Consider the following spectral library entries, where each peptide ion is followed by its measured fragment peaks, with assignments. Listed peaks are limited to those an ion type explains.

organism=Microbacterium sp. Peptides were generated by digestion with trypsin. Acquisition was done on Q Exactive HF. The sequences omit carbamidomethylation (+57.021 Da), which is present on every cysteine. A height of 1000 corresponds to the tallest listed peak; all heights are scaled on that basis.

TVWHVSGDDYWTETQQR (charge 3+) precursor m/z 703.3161
[159.092,1000] imm W
[173.129,135] a(2)
[175.119,302] y(1)
[201.124,57] b(2)
[231.097,41] internal-TE
[286.151,40] y(2)-NH3
[303.178,42] y(2)
[431.235,60] y(3)
[524.263,69] b(4)
[532.286,291] y(4)
[623.332,66] b(5)
[661.324,227] y(5)
[744.357,44] y(6)-H2O
[762.374,513] y(6)
[948.454,66] y(7)
[997.435,197] b(9)
[1160.506,190] b(10)
Certainty: fairly confident, 90%